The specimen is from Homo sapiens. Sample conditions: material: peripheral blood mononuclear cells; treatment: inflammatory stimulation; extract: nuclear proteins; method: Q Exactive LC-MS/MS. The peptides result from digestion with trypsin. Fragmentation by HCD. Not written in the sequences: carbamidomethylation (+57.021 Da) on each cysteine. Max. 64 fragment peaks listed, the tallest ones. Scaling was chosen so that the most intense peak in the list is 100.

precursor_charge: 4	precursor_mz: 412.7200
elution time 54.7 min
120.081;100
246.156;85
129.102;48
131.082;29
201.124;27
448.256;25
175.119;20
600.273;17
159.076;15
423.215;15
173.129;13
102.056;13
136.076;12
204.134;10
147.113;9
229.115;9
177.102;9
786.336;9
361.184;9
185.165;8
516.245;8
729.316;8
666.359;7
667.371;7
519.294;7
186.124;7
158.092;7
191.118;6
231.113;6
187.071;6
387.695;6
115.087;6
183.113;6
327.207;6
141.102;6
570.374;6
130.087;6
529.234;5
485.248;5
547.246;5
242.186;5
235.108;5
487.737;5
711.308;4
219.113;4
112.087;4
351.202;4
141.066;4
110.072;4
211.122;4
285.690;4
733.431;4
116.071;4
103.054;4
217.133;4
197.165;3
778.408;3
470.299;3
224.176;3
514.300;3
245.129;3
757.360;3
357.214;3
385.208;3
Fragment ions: 175.119: y1 +R, 246.156: y2 +A, 361.184: y3 +D, 547.246: y5 +AD, 387.695: y7²⁺ +AR, 423.215: y8²⁺ +A, 487.737: y9²⁺ +E, 516.245: y10²⁺ +G, 242.186: b2 +LK, 470.299: b4 +ID, 158.092: y1-NH3, 529.234: y5-H2O, 757.360: y7-NH3, 224.176: b2-H2O, 357.214: int. KID, 102.056: imm(E), 112.087: imm(R-NH3), 120.081: imm(F)
Suggested sequence: LKIDFGEAARADDAR (probable)
Mass error: +8.0 ppm | Matched intensity: 43% | Protein match: Guanine nucleotide-binding protein G(i) subunit alpha-3 (GNAI3, P08754) | Location: 91-105 | Protein's organism: Homo sapiens | Measured neutral mass: 1646.851 Da | Residues whose order the peaks leave open: L1-K2, I3-D4, A9-R10, A11-D12